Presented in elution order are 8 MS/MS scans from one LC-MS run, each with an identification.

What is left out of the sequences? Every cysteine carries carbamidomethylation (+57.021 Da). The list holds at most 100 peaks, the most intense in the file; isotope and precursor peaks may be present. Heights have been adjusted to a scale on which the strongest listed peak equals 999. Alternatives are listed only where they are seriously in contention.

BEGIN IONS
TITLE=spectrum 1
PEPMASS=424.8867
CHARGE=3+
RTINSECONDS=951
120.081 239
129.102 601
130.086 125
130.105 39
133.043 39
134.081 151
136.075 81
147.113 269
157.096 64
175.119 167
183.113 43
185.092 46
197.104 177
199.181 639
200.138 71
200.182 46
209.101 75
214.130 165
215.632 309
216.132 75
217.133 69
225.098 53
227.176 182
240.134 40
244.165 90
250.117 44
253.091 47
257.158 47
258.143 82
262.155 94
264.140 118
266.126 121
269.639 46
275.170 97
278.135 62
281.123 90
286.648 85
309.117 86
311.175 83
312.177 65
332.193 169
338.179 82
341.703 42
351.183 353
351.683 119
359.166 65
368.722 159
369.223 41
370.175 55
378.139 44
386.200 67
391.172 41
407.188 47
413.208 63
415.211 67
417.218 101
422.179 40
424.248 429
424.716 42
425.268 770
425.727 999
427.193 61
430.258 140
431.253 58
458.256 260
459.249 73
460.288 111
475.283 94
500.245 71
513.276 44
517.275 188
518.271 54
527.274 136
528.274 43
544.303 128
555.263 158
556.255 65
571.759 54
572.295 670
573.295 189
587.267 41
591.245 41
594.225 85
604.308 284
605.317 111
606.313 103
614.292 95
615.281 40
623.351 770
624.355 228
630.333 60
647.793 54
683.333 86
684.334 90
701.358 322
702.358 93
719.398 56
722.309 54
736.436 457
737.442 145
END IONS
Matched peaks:
| m/z | ion |
|---|---|
| 120.081 | immonium F |
| 129.102 | y1-H2O |
| 130.086 | y1-NH3 |
| 130.105 | y1-H2O isotope |
| 147.113 | y1 |
| 197.104 | b2-NH3 |
| 214.130 | b2 |
| 258.143 | y2-NH3 |
| 275.170 | y2 |
| 278.135 | b5-NH3 2+ |
| 286.648 | b5 2+ |
| 351.183 | y6 2+ |
| 351.683 | y6 2+ isotope |
| 370.175 | b7-NH3 2+ |
| 386.200 | y3-NH3 |
| 427.193 | int(PSNQ) |
| 430.258 | a4 |
| 458.256 | b4 |
| 500.245 | y4-NH3 |
| 517.275 | y4 |
| 544.303 | a5 |
| 555.263 | b5-NH3 |
| 572.295 | b5 |
| 573.295 | b5 isotope |
| 604.308 | y5 |
| 684.334 | y6-NH3 |
| 701.358 | y6 |
| 702.358 | y6 isotope |
Proposed peptide: GRPFNPSNQQK - 99%
Calculated mass: 1271.6371 Da
Protein match: Complement C1q B chain (c1qb, A0A8C4EPF4)
Position in protein: 108-118
Species: Dicentrarchus labrax
Precursor neutral mass: 1271.638 Da
Stretches of unproven order: G1-R2, P3-F4, N8-Q9

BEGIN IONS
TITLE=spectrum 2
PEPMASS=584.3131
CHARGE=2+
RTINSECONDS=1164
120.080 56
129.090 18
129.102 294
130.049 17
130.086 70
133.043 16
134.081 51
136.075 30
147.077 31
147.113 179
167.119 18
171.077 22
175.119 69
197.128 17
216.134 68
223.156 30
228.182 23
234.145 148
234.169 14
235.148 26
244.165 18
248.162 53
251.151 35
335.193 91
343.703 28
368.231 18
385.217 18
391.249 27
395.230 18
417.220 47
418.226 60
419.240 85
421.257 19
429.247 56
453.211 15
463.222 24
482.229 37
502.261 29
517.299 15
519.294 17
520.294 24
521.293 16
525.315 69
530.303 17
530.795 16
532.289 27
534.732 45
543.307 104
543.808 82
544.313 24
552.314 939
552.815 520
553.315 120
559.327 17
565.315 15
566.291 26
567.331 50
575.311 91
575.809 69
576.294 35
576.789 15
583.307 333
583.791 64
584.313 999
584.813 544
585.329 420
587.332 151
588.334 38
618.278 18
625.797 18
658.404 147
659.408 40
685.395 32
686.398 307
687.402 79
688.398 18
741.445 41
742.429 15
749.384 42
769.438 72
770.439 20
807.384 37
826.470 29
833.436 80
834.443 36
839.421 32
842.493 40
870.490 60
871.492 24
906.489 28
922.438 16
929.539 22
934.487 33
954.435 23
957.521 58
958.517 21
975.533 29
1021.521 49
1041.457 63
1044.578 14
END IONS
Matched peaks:
| m/z | ion |
|---|---|
| 129.102 | y1-H2O |
| 130.086 | y1-NH3 |
| 136.075 | immonium Y |
| 147.113 | y1 |
| 216.134 | y2-H2O |
| 228.182 | a2 |
| 234.145 | y2 |
| 235.148 | y2 isotope |
| 335.193 | y3 |
| 391.249 | a3 |
| 417.220 | b7 2+ |
| 419.240 | b3 |
| 502.261 | b9-H2O 2+ |
| 575.311 | prec-H2O 2+ |
| 575.809 | prec-H2O 2+ isotope |
| 584.313 | prec 2+ |
| 584.813 | prec 2+ isotope |
| 749.384 | y7 |
| 833.436 | b7 |
| 834.443 | b7 isotope |
| 906.489 | a8 |
| 934.487 | b8 |
| 1021.521 | b9 |
Proposed peptide: RVYPSVMTSK - 98%
Calculated mass: 1166.6118 Da
Protein match: Biotinidase (A0A8C4ELY3)
Position in protein: 481-490
Species: Dicentrarchus labrax
Precursor neutral mass: 1166.612 Da
Stretches of unproven order: R1-Y3, P4-M7

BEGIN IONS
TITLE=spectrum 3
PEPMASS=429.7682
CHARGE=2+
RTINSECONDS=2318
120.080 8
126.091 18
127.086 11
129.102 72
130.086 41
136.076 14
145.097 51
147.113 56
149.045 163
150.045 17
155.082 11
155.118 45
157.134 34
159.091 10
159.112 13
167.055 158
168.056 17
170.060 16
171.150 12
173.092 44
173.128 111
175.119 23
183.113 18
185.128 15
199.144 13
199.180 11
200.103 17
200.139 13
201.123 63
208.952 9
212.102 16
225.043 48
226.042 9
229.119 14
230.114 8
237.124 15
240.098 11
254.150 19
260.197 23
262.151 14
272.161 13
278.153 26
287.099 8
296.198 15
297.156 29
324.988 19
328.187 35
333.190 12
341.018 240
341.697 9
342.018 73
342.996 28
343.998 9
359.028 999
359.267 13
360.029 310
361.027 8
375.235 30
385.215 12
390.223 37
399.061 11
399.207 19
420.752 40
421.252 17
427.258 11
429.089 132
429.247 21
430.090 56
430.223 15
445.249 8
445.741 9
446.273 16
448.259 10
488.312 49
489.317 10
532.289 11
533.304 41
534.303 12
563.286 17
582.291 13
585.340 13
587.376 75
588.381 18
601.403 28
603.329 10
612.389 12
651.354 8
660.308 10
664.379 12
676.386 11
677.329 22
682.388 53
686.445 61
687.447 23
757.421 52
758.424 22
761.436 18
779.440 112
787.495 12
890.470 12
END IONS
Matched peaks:
| m/z | ion |
|---|---|
| 129.102 | y1-H2O |
| 130.086 | y1-NH3 |
| 145.097 | a2 |
| 147.113 | y1 |
| 155.082 | b2-H2O |
| 173.092 | b2 |
| 254.150 | b3-H2O |
| 260.197 | y2 |
| 272.161 | b3 |
| 359.267 | y3 |
| 488.312 | y4 |
| 489.317 | y4 isotope |
| 587.376 | y5 |
| 588.381 | y5 isotope |
| 686.445 | y6 |
| 687.447 | y6 isotope |
| 787.495 | y7 |
Proposed peptide: ATVVEVLK - 90%
Calculated mass: 857.5222 Da
Precursor neutral mass: 857.522 Da
Stretches of unproven order: none

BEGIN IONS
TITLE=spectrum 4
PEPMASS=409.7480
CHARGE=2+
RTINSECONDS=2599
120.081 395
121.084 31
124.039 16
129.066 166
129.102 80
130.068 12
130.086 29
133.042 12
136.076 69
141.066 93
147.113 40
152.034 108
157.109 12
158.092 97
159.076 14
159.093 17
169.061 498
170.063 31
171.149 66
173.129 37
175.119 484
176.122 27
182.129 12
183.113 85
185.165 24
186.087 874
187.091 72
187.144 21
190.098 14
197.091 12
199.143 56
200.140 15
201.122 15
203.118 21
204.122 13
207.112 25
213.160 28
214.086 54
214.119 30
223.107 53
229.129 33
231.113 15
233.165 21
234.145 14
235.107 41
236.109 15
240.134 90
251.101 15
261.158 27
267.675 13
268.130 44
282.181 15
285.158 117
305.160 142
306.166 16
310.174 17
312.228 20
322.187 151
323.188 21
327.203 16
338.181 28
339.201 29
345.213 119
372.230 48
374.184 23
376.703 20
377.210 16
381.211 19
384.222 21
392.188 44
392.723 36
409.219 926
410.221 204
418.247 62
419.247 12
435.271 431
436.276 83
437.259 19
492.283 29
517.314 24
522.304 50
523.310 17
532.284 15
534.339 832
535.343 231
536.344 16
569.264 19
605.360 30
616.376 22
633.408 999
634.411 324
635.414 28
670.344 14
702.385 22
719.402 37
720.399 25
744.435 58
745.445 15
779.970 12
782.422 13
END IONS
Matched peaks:
| m/z | ion |
|---|---|
| 120.081 | immonium F |
| 121.084 | immonium F isotope |
| 157.109 | y1-H2O |
| 158.092 | a2 |
| 169.061 | b2-NH3 |
| 170.063 | b2-NH3 isotope |
| 171.149 | int(VV-CO) |
| 175.119 | y1 |
| 176.122 | y1 isotope |
| 185.165 | int(VL-CO) |
| 186.087 | b2 |
| 187.091 | b2 isotope |
| 199.143 | int(VV) |
| 213.160 | int(VL) |
| 233.165 | int(LF-CO) |
| 261.158 | int(LF) |
| 267.675 | y4 2+ |
| 268.130 | b3-NH3 |
| 285.158 | b3 |
| 305.160 | y2-NH3 |
| 306.166 | y2-NH3 isotope |
| 312.228 | int(VVL) |
| 322.187 | y2 |
| 323.188 | y2 isotope |
| 327.203 | int(QVV) |
| 384.222 | b4 |
| 418.247 | y3-NH3 |
| 419.247 | y3-NH3 isotope |
| 435.271 | y3 |
| 436.276 | y3 isotope |
| 517.314 | y4-NH3 |
| 534.339 | y4 |
| 535.343 | y4 isotope |
| 536.344 | y4 2nd isotope |
| 616.376 | y5-NH3 |
| 633.408 | y5 |
| 634.411 | y5 isotope |
| 635.414 | y5 2nd isotope |
| 744.435 | y6-NH3 |
| 745.445 | y6-NH3 isotope |
Proposed peptide: GQVVLFR - 98%
Calculated mass: 817.4810 Da
Precursor neutral mass: 817.481 Da
Stretches of unproven order: G1-Q2

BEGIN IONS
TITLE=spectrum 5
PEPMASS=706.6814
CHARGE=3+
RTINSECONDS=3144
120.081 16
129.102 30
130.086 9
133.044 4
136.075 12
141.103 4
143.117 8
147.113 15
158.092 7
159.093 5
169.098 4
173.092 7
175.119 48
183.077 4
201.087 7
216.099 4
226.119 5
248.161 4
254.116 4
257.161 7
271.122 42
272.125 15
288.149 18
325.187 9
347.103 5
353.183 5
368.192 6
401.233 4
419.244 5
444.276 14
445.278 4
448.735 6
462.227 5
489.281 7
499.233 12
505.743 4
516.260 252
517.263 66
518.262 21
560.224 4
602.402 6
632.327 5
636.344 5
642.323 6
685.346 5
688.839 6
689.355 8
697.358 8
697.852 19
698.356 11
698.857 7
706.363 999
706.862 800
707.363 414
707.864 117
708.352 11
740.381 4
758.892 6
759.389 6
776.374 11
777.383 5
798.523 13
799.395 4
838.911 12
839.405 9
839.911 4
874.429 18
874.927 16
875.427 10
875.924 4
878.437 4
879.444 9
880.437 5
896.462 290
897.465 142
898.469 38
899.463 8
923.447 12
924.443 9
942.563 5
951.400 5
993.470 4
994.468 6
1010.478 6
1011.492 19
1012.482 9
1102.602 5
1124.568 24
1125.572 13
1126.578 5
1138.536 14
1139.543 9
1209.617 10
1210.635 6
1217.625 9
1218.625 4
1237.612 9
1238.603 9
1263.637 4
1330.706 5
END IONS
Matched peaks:
| m/z | ion |
|---|---|
| 129.102 | y1-H2O |
| 130.086 | y1-NH3 |
| 133.044 | immonium C(cam) |
| 147.113 | y1 |
| 173.092 | a2 |
| 183.077 | b2-H2O |
| 201.087 | b2 |
| 254.116 | b3-H2O |
| 353.183 | b4-H2O |
| 602.402 | y5 |
| 758.892 | y14 2+ |
| 759.389 | y14 2+ isotope |
| 798.523 | y7 |
| 838.911 | y15 2+ |
| 839.405 | y15 2+ isotope |
| 839.911 | y15 2+ 2nd isotope |
| 874.429 | y16 2+ |
| 874.927 | y16 2+ isotope |
| 875.427 | y16 2+ 2nd isotope |
| 875.924 | y16 2+ 3rd isotope |
| 942.563 | y9 |
| 1102.602 | y10 |
| 1217.625 | y11 |
| 1218.625 | y11 isotope |
| 1330.706 | y12 |
Proposed peptide: EAAVACGELDCGSPVSVLRK - 90%
Calculated mass: 2117.0245 Da
Protein match: SRCR domain-containing protein (A0A8C4DVX8)
Position in protein: 199-218
Species: Dicentrarchus labrax
Precursor neutral mass: 2117.022 Da
Stretches of unproven order: E1-A2, A3-V4, G7-E8, G12-S13, P14-V15, S16-R19

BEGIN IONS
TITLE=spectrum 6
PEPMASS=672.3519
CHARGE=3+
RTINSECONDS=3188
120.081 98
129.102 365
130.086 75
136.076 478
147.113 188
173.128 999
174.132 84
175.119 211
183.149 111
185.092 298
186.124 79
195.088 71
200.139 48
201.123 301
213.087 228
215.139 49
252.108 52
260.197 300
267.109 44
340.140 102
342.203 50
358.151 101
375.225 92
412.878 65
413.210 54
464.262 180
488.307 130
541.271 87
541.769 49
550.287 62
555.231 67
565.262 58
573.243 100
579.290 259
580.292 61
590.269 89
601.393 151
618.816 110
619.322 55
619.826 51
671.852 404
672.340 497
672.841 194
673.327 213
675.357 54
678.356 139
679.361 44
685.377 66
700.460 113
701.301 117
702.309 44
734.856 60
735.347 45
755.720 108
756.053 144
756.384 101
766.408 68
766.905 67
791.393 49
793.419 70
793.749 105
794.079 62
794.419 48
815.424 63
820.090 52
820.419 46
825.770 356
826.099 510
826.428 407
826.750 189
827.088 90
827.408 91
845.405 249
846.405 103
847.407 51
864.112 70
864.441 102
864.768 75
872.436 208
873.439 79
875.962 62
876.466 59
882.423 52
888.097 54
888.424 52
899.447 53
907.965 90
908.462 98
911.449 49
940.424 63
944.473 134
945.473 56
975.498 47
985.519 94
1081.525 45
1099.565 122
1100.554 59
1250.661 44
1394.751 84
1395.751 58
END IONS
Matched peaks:
| m/z | ion |
|---|---|
| 129.102 | y1-H2O |
| 130.086 | y1-NH3 |
| 136.076 | immonium Y |
| 147.113 | y1 |
| 173.128 | a2 |
| 174.132 | a2 isotope |
| 201.123 | b2 |
| 260.197 | y2 |
| 342.203 | int(ILD) |
| 375.225 | y3 |
| 488.307 | y4 |
| 601.393 | y5 |
| 700.460 | y6 |
| 875.962 | y16-CH4SO 2+ |
| 876.466 | y16-CH4SO 2+ isotope |
| 899.447 | y16-NH3 2+ |
| 907.965 | y16 2+ |
| 908.462 | y16 2+ isotope |
| 1250.661 | y11 |
Proposed peptide: SLYSGKESTTNM[Oxidation]VILDIK - 99%
Calculated mass: 2014.0293 Da
Protein match: Alpha-2-macroglobulin (LOC127362165, A0A8P4G730)
Position in protein: 1356-1373
Species: Dicentrarchus labrax
Precursor neutral mass: 2014.034 Da
Stretches of unproven order: S1-L2, Y3-E7, S8-M12

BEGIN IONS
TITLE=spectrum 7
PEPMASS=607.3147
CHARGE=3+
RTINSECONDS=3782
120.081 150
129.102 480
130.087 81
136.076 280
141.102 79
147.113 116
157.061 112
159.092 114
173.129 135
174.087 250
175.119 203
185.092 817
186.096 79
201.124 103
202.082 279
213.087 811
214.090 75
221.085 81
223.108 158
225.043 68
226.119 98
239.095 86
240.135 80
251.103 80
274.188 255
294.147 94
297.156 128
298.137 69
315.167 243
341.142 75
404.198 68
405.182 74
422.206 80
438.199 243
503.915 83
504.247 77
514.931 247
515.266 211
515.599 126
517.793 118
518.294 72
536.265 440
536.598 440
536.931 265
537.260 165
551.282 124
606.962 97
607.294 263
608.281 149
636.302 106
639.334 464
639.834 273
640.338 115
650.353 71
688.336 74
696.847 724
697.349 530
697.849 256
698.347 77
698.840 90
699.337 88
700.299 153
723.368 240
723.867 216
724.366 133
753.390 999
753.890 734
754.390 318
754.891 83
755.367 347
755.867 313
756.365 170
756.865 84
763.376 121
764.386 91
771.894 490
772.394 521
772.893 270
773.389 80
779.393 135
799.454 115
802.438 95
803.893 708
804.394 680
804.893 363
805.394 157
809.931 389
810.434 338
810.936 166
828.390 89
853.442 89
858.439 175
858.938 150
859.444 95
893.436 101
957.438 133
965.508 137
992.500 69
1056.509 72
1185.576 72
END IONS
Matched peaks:
| m/z | ion |
|---|---|
| 120.081 | immonium F |
| 174.087 | a2 |
| 175.119 | y1 |
| 202.082 | b2 |
| 274.188 | y2 |
| 297.156 | b3-H2O |
| 298.137 | b3-NH3 |
| 315.167 | b3 |
| 517.793 | y9 2+ |
| 518.294 | y9 2+ isotope |
| 639.334 | y11 2+ |
| 639.834 | y11 2+ isotope |
| 640.338 | y11 2+ 2nd isotope |
| 688.336 | y12-NH3 2+ |
| 696.847 | y12 2+ |
| 697.349 | y12 2+ isotope |
| 697.849 | y12 2+ 2nd isotope |
| 698.347 | y12 2+ 3rd isotope |
| 753.390 | y13 2+ |
| 753.890 | y13 2+ isotope |
| 754.390 | y13 2+ 2nd isotope |
| 754.891 | y13 2+ 3rd isotope |
| 809.931 | y14 2+ |
| 810.434 | y14 2+ isotope |
| 810.936 | y14 2+ 2nd isotope |
| 853.442 | y15 2+ |
Proposed peptide: NSLLDNEAFGLRSEVR - 99%
Calculated mass: 1818.9224 Da
Protein match: B30.2/SPRY domain-containing protein (si:ch211-14a17.10, A0A8P4GA14)
Position in protein: 93-108
Species: Dicentrarchus labrax
Precursor neutral mass: 1818.922 Da
Stretches of unproven order: N6-E7, A8-E14

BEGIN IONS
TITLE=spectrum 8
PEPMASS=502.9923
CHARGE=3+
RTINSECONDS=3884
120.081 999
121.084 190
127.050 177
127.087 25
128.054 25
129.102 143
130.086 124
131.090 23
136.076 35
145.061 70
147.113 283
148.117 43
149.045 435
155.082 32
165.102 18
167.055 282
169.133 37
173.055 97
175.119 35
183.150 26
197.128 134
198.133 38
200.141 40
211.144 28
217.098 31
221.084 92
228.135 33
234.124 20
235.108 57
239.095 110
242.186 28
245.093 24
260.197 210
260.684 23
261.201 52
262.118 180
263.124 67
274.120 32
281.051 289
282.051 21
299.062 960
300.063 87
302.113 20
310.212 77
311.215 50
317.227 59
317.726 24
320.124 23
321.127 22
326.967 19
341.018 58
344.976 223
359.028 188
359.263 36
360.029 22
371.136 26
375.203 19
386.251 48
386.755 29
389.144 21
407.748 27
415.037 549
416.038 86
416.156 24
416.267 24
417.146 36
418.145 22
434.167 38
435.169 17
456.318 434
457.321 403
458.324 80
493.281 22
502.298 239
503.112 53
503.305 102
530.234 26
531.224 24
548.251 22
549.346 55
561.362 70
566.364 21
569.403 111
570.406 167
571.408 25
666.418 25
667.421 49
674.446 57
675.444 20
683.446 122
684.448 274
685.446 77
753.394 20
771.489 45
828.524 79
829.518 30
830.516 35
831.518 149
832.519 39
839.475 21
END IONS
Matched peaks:
| m/z | ion |
|---|---|
| 129.102 | y1-H2O |
| 130.086 | y1-NH3 |
| 131.090 | y1-NH3 isotope |
| 147.113 | y1 |
| 148.117 | y1 isotope |
| 200.141 | a2 |
| 228.135 | b2 |
| 242.186 | y2-H2O |
| 260.197 | y2 |
| 261.201 | y2 isotope |
| 359.263 | y3 |
| 386.251 | y7 2+ |
| 386.755 | y7 2+ isotope |
| 549.346 | b5-NH3 |
| 561.362 | y5 |
| 566.364 | b5 |
| 674.446 | y6 |
| 675.444 | y6 isotope |
| 771.489 | y7 |
| 828.524 | y8 |
Proposed peptide: QVKPLIGPLTTVLK - 90%
Calculated mass: 1505.9545 Da
Protein match: Fibulin-1 (fbln1, A0A8C4I756)
Position in protein: 650-663
Species: Dicentrarchus labrax
Precursor neutral mass: 1505.955 Da
Stretches of unproven order: Q1-V2, K3-L5
Probably mixed in: GDFNIPVIK [z=2] - b2 173.055, b3 320.124, b4 434.167, y4 456.318, y5 569.403, y6 683.446, y7 830.516

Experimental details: Source species: Dicentrarchus labrax. Peptides were generated by digestion with trypsin. The mass spectrometer used for acquisition was Orbitrap Exploris 480.